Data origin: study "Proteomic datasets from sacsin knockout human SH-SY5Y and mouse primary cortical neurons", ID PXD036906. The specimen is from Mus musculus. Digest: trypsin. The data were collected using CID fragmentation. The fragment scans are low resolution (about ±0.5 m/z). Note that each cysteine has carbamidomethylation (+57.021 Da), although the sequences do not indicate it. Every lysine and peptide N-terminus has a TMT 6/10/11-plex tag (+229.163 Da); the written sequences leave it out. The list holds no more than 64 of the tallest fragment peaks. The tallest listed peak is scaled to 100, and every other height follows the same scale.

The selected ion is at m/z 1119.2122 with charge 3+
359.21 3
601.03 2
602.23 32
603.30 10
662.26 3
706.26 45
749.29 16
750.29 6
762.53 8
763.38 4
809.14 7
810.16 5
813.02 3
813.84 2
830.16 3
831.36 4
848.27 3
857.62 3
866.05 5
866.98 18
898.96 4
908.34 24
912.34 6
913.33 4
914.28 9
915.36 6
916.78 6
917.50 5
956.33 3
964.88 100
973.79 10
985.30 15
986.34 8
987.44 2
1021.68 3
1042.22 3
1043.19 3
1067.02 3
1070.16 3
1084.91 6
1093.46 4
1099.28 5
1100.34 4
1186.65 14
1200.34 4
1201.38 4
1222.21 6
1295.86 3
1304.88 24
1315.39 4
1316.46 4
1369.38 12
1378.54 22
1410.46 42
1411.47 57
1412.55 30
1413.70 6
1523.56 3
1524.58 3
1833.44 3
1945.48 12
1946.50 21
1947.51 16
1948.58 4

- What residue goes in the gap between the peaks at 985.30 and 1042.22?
  The gap is 56.92, which matches glycine (G), residue mass 57.02.

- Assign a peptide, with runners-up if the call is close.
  {"EPTEEVAGGSEGCQATLPICQYFPEK": "99%"}

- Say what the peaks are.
  602.23: y3
603.30: y3 isotope
706.26: y9 2+
749.29: y4
750.29: y4 isotope
813.02: y11 2+
848.27: y12 2+
908.34: b16-H2O 2+ or b16-NH3 2+
914.28: b6
915.36: b6 isotope
916.78: b16 2+
964.88: b17-H2O 2+ or b17-NH3 2+
973.79: b17 2+
985.30: b7
986.34: b7 isotope
1042.22: b8
1099.28: b9
1100.34: b9 isotope
1200.34: y7
1201.38: y7 isotope
1315.39: b11
1410.46: y9
1523.56: y10
1524.58: y10 isotope

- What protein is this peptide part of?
  Guanylate cyclase soluble subunit alpha-1 (Gucy1a1, Q9ERL9), residues 28 to 53.

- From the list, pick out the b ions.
  b6, b7, b8, b9, b11, b16 and b17.

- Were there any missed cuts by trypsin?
  Missed sites: 0.

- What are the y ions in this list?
  y3, y4, y7, y9, y10, y11 and y12.